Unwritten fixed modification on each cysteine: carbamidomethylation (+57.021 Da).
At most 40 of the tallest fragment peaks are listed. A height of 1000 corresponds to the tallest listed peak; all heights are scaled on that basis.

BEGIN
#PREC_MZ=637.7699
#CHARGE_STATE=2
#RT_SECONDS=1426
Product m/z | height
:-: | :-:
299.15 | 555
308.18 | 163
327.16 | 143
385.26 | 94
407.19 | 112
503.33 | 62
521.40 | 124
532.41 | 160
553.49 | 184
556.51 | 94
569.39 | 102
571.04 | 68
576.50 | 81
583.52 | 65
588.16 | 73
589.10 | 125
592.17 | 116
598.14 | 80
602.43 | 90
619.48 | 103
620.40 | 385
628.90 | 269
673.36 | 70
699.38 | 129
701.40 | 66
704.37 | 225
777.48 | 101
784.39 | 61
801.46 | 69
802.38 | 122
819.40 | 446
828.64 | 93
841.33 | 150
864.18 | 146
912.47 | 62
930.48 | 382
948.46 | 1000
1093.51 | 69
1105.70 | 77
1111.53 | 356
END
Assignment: YYEDGDFHTK (confidence 99%)
PTMs: none; Molecular formula: C58H75N13O20; Calculated mass: 1273.5251 Da; Error: +0.1 ppm; Matched intensity: 58%; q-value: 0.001
Identified fragments:
mz,ion
299.15,a2
327.16,b2
385.26,y3
532.41,y4
556.51,y9 2+
628.90,prec-H2O 2+
704.37,y6
801.46,y7-H2O
802.38,y7-NH3
819.40,y7
930.48,y8-H2O
948.46,y8
1093.51,y9-H2O
1111.53,y9

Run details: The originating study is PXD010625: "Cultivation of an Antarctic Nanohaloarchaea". Conditions of this sample: run type: fraction series; organism: Candidatus Nanohaloarchaeum antarcticus with Halorubrum lacusprofundi (enrichment co-culture); material: cells (whole cell protein extract); extract: SDS-PAGE gel slice, in-gel trypsin digest; fraction: gel slice 175-315 kDa. The digestion used trypsin. Instrument used: Orbitrap Fusion Lumos. The fragment scans are low resolution (about ±0.5 m/z).